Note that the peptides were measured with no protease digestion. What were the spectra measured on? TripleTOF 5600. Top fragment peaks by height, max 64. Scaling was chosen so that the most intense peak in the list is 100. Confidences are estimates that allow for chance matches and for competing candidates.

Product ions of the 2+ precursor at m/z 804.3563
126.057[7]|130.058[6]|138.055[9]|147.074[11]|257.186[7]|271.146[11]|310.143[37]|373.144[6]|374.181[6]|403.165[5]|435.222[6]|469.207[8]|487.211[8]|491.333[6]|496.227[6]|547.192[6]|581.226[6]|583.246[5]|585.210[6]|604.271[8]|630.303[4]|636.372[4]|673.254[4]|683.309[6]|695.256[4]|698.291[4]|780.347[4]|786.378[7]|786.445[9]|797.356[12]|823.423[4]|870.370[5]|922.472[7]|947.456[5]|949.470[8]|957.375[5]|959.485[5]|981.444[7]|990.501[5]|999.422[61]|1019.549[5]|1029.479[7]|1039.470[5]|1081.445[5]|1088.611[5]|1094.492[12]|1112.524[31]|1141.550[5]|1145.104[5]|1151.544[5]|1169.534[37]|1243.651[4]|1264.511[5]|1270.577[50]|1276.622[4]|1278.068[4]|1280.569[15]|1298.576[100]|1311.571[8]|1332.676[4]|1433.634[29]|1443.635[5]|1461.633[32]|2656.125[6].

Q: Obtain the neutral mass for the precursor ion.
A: With 1.00728 as the proton mass, (m/z − 1.00728) × 2 = 1606.698 Da.

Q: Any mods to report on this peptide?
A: Nope.

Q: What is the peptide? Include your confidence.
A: EYARYNSDLGEYQ
Chance of being right: 0.99

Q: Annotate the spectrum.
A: 147.074 = y1, 310.143 = y2, 683.309 = b5, 780.347 = b6-NH3, 797.356 = b6, 999.422 = b8, 1094.492 = b9-H2O, 1112.524 = b9, 1151.544 = b10-H2O, 1169.534 = b10, 1270.577 = a11, 1280.569 = b11-H2O, 1298.576 = b11, 1433.634 = a12, 1443.635 = b12-H2O, 1461.633 = b12

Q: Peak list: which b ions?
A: b5, b6, b8, b9, b10, b11 and b12.

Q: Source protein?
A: HLA class II histocompatibility antigen, DR beta 4 chain (HLA-DRB4, P13762), residues 65 to 77.

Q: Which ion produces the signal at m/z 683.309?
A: m/z 683.309: b5, the first 5 residues (EYARY), charge 1+.